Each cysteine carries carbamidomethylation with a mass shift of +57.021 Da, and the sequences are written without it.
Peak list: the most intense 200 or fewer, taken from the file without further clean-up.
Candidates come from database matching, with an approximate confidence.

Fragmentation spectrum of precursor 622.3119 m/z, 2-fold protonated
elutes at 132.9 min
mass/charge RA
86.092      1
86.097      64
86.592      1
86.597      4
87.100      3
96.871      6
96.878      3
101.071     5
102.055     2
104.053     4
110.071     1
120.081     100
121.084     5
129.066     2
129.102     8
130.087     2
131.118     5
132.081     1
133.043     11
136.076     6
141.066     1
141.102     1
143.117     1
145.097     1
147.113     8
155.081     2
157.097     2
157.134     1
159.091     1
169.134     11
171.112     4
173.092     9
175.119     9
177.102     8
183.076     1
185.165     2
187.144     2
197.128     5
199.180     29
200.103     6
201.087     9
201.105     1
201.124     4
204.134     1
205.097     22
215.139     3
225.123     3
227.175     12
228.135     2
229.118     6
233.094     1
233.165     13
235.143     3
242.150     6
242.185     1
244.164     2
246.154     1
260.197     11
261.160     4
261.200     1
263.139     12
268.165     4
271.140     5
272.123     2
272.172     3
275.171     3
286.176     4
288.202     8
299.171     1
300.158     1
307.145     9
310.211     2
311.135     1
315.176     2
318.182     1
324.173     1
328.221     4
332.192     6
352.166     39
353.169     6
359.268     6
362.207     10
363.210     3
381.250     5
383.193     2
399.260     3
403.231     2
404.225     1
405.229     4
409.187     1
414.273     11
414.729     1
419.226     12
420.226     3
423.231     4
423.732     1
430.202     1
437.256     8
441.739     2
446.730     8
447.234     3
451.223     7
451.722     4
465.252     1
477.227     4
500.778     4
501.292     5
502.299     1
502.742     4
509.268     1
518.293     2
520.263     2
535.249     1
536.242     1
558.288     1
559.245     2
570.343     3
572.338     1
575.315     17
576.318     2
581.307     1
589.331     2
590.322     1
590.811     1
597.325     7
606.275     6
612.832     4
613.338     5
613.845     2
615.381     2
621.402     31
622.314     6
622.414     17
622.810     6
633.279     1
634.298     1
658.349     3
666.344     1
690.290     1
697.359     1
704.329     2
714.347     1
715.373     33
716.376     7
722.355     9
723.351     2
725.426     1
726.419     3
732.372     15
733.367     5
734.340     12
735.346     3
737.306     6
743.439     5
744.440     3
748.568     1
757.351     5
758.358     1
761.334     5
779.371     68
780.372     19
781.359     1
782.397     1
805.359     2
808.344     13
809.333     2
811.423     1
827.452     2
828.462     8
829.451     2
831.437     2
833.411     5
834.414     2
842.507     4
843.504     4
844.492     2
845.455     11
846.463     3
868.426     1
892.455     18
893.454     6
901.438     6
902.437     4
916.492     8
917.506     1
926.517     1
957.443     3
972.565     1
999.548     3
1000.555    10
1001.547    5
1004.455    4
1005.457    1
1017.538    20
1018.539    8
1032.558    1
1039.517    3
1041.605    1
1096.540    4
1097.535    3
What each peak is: 147.113 is y1, 275.171 is y3, 332.192 is y4, 419.226 is y5, 518.293 is y6, 575.315 is y7, 722.355 is y8, 779.371 is y9, 892.455 is y10, 446.730 is y10^2+, 1039.517 is y11, 520.263 is y11^2+, 1096.540 is y12, 205.097 is b2, 352.166 is b3, 465.252 is b4, 129.102 is y1-H2O, 130.087 is y1-NH3, 201.124 is y2-NH3, 558.288 is y7-NH3, 658.349 is y8-CH4SO, 715.373 is y9-CH4SO, 828.462 is y10-CH4SO, 414.729 is y10-CH4SO^2+, 177.102 is a2, 324.173 is a3, 437.256 is a4, 622.314 is precursor^2+, 101.071 is GA-CO internal, 129.066 is GA internal, 143.117 is IG-CO internal, 157.097 is GV internal, 171.112 is IG internal, 233.165 is FI-CO internal, 261.160 is FI internal, 318.182 is GFI internal, 86.097 is L/I immonium, 104.053 is M immonium, 120.081 is F immonium, 87.100 is L/I immonium 13C, 121.084 is F immonium 13C, 353.169 is b3 13C, 420.226 is y5 13C, 447.234 is y10^2+ 13C, 576.318 is y7 13C, 622.810 is precursor^2+ 13C, 716.376 is y9-CH4SO 13C, 780.372 is y9 13C, 893.454 is y10 13C, 1097.535 is y12 13C
Proposed peptide: FGFIGM[+15.9949]GVSGGAK (99%)
Modifications: oxidation on M6; Elemental formula: C56H86N14O16S; Calculated mass: 1242.6067 Da; Share of listed intensity explained: 47%; Precursor neutral mass: 1242.609 Da; Residues whose order the peaks leave open: G11-A12

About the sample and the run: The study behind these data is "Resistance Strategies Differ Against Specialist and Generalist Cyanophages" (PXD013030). The protease here was trypsin. Instrument: Q Exactive; fragmentation: HCD.